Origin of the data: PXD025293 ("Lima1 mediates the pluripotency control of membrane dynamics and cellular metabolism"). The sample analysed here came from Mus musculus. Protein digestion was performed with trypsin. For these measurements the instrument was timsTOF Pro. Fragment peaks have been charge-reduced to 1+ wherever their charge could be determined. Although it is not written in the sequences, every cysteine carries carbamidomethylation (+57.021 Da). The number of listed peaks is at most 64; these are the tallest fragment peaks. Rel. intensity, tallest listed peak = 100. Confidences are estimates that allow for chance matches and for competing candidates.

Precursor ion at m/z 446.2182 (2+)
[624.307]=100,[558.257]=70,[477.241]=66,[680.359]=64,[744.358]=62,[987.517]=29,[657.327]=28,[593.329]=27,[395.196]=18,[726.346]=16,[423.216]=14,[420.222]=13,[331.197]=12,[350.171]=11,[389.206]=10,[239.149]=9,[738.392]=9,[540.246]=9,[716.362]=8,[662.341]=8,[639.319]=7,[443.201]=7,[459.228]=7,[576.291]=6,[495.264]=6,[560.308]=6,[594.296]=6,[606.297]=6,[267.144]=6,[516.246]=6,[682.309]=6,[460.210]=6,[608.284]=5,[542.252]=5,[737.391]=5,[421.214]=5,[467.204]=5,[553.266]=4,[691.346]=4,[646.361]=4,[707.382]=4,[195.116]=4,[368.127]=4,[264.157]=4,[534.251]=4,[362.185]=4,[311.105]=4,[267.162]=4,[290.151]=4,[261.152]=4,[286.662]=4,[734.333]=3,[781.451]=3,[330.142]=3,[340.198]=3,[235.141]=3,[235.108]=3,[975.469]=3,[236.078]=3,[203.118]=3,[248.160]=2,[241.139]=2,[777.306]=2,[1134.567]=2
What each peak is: b2 (235.108), y2 (248.160), y3-CH4SO (331.197), internal-SVY (350.171), y3 (395.196), y4-H2O (540.246), y4 (558.257), y5-CH4SO (593.329), y5-H2O (639.319), y5 (657.327), y6-CH4SO (680.359), y6-H2O (726.346), y6 (744.358)
Proposed peptides:
  FSVYM[Oxidation]TK (99%)
Elemental formula: C41H62N8O12S | Monoisotopic mass: 890.4208 Da | Precursor error: +1.2 ppm | Bonds covered: 5 of 6 | Protein: Aspartate aminotransferase, mitochondrial (Got2, P05202) | Location: 398-404 | Protein's organism: Mus musculus | Measured neutral mass: 890.422 Da | Specificity: one end was not made by the enzyme | Order taken from the database: T6-K7